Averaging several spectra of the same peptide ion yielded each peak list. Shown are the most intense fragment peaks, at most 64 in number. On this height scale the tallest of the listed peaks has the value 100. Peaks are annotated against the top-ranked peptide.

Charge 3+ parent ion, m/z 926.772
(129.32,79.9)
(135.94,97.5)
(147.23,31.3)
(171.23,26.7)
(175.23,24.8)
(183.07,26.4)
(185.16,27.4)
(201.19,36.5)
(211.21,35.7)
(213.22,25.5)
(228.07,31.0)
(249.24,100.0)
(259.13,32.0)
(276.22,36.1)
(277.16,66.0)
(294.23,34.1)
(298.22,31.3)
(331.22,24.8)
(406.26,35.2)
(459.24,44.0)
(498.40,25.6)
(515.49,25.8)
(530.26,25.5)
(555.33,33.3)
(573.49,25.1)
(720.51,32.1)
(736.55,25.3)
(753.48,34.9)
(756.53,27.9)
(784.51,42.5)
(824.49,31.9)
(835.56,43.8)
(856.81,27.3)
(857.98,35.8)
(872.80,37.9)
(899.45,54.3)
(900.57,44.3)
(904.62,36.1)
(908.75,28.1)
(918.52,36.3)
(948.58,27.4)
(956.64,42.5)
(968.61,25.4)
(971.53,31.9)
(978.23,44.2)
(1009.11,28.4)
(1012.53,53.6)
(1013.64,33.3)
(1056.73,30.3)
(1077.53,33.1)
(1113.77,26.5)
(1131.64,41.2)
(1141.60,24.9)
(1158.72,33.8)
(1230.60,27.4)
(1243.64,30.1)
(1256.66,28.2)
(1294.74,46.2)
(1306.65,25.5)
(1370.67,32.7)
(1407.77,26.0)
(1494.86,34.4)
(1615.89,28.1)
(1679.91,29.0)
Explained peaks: y1 147.23 | y2 294.23 | y4 555.33 | y6 784.51 | y7 899.45 | y8 1012.53 | y9 1141.60 | y10 1256.66 | y11 1370.67 | y14 1679.91 | y15²⁺ 904.62 | y16²⁺ 978.23 | y19²⁺ 1113.77 | b2 277.16 | b3 406.26 | b7 824.49 | b8 971.53 | y2-H2O 276.22 | a2 249.24 | imm Y 135.94
Matches:
#1 LYEM(ox)EAAFKPLVNDELDTQNFM(ox)K: confident, 99%
Modified residues: oxidation on M4 and oxidation on M22
Molecular formula: C123H188N28O41S2
Matched intensity: 38%
Order not fixed by the main ion series: L1-Y2, E5-A7, P10-V12, T18-Q19, N20-F21

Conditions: The sample is from Zea mays. For these spectra the fragmentation method was HCD. The fragment scans are low resolution (about ±0.5 m/z).